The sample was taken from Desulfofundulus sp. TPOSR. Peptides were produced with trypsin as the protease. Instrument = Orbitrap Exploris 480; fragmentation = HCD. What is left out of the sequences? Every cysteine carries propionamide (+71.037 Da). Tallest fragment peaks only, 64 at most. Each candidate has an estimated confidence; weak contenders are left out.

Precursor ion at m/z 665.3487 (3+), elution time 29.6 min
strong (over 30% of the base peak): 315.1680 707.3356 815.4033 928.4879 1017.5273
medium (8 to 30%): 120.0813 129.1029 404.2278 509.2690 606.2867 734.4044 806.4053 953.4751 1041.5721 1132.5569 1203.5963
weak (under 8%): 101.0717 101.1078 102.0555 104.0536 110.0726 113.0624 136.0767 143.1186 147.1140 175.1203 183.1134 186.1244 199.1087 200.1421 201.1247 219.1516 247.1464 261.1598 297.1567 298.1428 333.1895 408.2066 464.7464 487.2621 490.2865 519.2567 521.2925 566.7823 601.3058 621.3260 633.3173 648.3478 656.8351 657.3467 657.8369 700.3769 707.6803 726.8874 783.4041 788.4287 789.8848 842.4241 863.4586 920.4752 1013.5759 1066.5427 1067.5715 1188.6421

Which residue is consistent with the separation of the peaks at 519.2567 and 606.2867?
The separation is 87.0300, consistent with serine (S) at residue mass 87.0320.

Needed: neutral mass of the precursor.
The neutral mass is 1993.024 Da, from (m/z − 1.00728) × 3.

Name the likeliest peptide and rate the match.
RTTQNVDILFVTSDASAR 0.99

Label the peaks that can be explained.
immonium Q (101.0717), immonium F (120.0813), y1 (175.1203), internal VT-H2O (183.1134), internal VT (201.1247), internal FV-CO (219.1516), internal FV (247.1464), internal LF (261.1598), y3 (333.1895), y4 (404.2278), b7^2 (408.2066), b8^2 (464.7464), b4 (487.2621), y5 (519.2567), b9^2 (521.2925), b5 (601.3058), y6 (606.2867), b6 (700.3769), y7 (707.3356), y8 (806.4053), b7 (815.4033), b8 (928.4879), y9 (953.4751), a9 (1013.5759), b9 (1041.5721), b10 (1188.6421)

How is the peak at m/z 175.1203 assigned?
m/z 175.1203 is due to y1, that is, the last residue (R), charge 1+.

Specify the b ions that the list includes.
b4, b5, b6, b7, b8, b9 and b10.